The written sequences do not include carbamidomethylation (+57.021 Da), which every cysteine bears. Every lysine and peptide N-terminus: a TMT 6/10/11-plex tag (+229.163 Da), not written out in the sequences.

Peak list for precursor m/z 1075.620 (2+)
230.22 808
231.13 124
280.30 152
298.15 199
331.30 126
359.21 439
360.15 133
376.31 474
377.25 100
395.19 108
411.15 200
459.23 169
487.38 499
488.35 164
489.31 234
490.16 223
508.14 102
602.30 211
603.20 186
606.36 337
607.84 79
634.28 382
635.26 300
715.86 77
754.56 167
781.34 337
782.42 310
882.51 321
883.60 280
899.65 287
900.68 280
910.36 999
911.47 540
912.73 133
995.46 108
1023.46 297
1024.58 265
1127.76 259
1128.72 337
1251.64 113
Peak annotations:
- y1 +K, 376.31
- y2 +L, 489.31
- y3 +I, 602.30
- y6 +PSI, 899.65
- y8 +PM, 1127.76
- b1 +E, 359.21
- b2 +Q, 487.38
- b3 +F, 634.28
- b4 +F, 781.34
- b5 +E, 910.36
- b6 +I, 1023.46
- b8 +PM, 1251.64
- a1, 331.30
- a2, 459.23
- a3, 606.36
- a6, 995.46
- y6-NH3 or a5, 882.51
- b1 13C, 360.15
- y1 13C, 377.25
- b2 13C, 488.35
- b5 13C, 911.47
Match: EQFFEIPMPSIILK (very high, 99%)
Molecular formula: C97[13C]8H166N18[15N]2O25S; Monoisotopic mass: 2149.2263 Da; Share of listed intensity explained: 60%; Bond coverage: 10 of 13; From protein: Lysophospholipase D GDPD1 (Gdpd1, Q9CRY7); Position in protein: 224-237; Protein's organism: Mus musculus; Measured neutral mass: 2149.225 Da; Stretches of unproven order: P7-M8, P9-I11

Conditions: Organism of origin: Mus musculus. Digest: trypsin. MS/MS acquired on Orbitrap Eclipse. Fragment tolerance: 0.5 m/z.